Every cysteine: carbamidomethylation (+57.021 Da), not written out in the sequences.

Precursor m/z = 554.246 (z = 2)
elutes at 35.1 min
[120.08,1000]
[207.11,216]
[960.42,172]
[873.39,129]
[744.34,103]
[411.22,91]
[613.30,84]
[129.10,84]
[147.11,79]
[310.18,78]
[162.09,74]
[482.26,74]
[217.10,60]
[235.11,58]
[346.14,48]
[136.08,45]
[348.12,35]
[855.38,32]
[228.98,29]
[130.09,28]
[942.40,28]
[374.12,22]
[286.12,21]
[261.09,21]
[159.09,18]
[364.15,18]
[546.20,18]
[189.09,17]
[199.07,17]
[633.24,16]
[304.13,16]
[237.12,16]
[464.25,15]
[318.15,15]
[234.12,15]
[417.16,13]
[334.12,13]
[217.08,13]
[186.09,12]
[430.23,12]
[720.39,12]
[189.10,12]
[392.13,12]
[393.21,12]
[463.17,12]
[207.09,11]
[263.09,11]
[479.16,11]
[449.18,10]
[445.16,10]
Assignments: [(147.11, "y1 +K"), (310.18, "y2 +Y"), (411.22, "y3 +T"), (482.26, "y4 +A"), (613.30, "y5 +M"), (744.34, "y6 +M"), (873.39, "y7 +E"), (960.42, "y8 +S"), (235.11, "b2 +FS"), (364.15, "b3 +E"), (129.10, "y1-H2O"), (130.09, "y1-NH3"), (393.21, "y3-H2O"), (464.25, "y4-H2O"), (855.38, "y7-H2O"), (942.40, "y8-H2O"), (346.14, "b3-H2O"), (207.11, "a2"), (261.09, "internal EM"), (263.09, "internal MM"), (286.12, "internal MAT-H2O"), (304.13, "internal MAT"), (334.12, "internal MMA"), (348.12, "internal SEM"), (374.12, "internal EMM-H2O"), (392.13, "internal EMM"), (479.16, "internal SEMM"), (120.08, "imm F"), (136.08, "imm Y")]
Sequence: FSEMMATYK (99%)
Modifications: none; Bond coverage: 8 of 8; Measured neutral mass: 1106.477 Da; Stretches of unproven order: none

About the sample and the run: Sample conditions: organism: Metallosphaera javensis; material: whole cells; treatment: none (host monoculture). The enzyme used for digestion was trypsin. The instrument in this experiment was Orbitrap Exploris 480; ions were fragmented by HCD.